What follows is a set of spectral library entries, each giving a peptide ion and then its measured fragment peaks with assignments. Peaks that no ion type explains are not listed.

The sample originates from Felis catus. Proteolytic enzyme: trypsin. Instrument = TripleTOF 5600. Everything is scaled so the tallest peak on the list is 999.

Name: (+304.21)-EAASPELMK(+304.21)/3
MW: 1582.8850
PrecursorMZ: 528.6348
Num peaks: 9
305.210 597 tag ion
434.250 314 b(1)+
451.323 984 y(1)+
477.296 349 a(2)+
505.283 999 b(2)+
576.326 454 b(3)+
582.355 613 y(2)+
663.356 969 b(4)+
695.455 350 y(3)+
Reliability: 0.99

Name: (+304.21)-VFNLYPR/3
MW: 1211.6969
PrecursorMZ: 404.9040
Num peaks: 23
112.087 68 immonium R-NH3
136.076 586 immonium Y
158.094 220 y(1)-NH3+
175.120 781 y(1)+
200.139 317 internal NL-CO
228.136 150 internal NL
234.124 46 internal FN-CO
254.162 47 y(2)-H2O+
255.146 898 y(2)-NH3+
262.119 301 internal FN
272.173 999 y(2)+
305.211 313 tag ion
376.284 306 a(1)+
418.206 133 y(3)-NH3+
435.236 538 y(3)+
523.354 100 a(2)+
548.325 483 y(4)+
551.346 185 b(2)+
645.337 215 y(5)-NH3+
662.358 386 y(5)+
665.393 201 b(3)+
792.401 142 y(6)-NH3+
809.440 83 y(6)+
Reliability: 0.99

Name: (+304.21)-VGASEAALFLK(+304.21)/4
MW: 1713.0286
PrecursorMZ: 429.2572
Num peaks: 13
102.056 184 immonium E
305.213 945 tag ion
376.292 167 a(1)+
404.279 999 b(1)+
451.325 673 y(1)+
461.296 408 b(2)+
532.345 250 b(3)+
601.360 438 b(4)-H2O+
619.375 250 b(4)+
711.469 133 y(3)+
748.405 284 b(5)+
819.441 452 b(6)+
890.490 250 b(7)+
Reliability: 0.90

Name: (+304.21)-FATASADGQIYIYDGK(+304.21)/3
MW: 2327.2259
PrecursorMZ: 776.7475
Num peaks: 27
136.075 484 immonium Y
159.075 83 internal AS
173.055 71 internal DG
186.086 88 internal GQ
301.114 79 internal DGQ
305.211 112 tag ion
424.286 96 a(1)+
451.324 89 y(1)+
452.278 551 b(1)+
508.337 660 y(2)+
523.315 550 b(2)+
606.342 128 y(3)-NH3+
606.362 128 b(3)-H2O+
623.370 281 y(3)+
624.369 368 b(3)+
677.393 69 b(4)-H2O+
695.395 376 b(4)+
764.424 69 b(5)-H2O+
782.438 342 b(5)+
786.429 506 y(4)+
835.466 148 b(6)-H2O+
853.467 194 b(6)+
899.511 159 y(5)+
1025.529 128 b(8)+
1062.565 144 y(6)+
1153.576 999 b(9)+
1266.662 129 b(10)+
Reliability: 0.99

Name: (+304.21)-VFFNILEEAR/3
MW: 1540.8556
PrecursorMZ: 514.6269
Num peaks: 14
158.094 514 y(1)-NH3+
175.117 882 y(1)+
246.158 551 y(2)+
305.211 959 tag ion
375.203 231 y(3)+
376.278 231 a(1)+
404.275 999 b(1)+
486.231 314 y(4)-H2O+
504.242 544 y(4)+
523.359 414 a(2)+
551.358 571 b(2)+
617.316 451 y(5)+
730.405 295 y(6)+
812.451 414 b(4)+
Reliability: 0.99